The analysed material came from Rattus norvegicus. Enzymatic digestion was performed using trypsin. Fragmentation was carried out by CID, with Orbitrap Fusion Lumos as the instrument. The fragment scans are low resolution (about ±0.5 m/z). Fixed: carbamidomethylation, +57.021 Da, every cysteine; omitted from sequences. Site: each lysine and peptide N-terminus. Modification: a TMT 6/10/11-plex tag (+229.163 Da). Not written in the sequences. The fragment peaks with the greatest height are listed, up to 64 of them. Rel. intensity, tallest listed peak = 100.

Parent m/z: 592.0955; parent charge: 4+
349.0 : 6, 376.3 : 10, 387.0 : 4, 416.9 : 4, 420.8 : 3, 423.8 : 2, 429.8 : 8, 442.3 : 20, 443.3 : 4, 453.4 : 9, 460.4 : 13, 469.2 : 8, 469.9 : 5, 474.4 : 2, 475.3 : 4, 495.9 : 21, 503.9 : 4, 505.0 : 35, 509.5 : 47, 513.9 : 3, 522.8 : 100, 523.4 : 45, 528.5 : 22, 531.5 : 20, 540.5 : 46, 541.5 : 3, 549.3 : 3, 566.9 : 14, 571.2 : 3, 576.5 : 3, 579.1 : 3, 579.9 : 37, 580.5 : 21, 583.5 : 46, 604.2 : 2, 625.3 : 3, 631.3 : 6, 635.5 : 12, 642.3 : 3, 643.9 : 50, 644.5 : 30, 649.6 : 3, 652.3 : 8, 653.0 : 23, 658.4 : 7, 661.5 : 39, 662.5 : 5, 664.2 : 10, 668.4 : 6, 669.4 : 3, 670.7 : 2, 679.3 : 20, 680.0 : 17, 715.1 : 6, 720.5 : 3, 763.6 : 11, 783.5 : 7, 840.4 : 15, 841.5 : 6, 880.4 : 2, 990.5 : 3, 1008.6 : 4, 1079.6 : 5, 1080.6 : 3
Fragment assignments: 376.3 (y1) | 475.3 (y2) | 522.8 (y5^2+) | 579.9 (y6^2+) | 643.9 (y7^2+) | 679.3 (y8^2+) | 453.4 (y8^3+) | 715.1 (y9^2+) | 763.6 (y10^2+) | 509.5 (y10^3+) | 528.5 (y11^3+) | 566.9 (y12^3+) | 442.3 (b2) | 668.4 (b4) | 783.5 (b5) | 840.4 (b6) | 469.2 (b7^2+) | 1008.6 (b8) | 505.0 (b8^2+) | 1079.6 (b9) | 540.5 (b9^2+) | 661.5 (b11^2+) | 990.5 (b8-H2O) | 495.9 (b8-H2O^2+) | 531.5 (b9-H2O^2+) | 652.3 (b11-H2O^2+) | 443.3 (b2 isotope) | 669.4 (b4 isotope) | 841.5 (b6 isotope) | 1080.6 (b9 isotope)
Ranking:
#1 VIPEDGPAAQNPDKVK: very high, 99%
Modifications: only the fixed ones | Error: -3.9 ppm | Matched intensity: 65% | Precursor neutral mass: 2364.353 Da | Order not fixed by the main ion series: V1-I2, P3-E4, P12-K14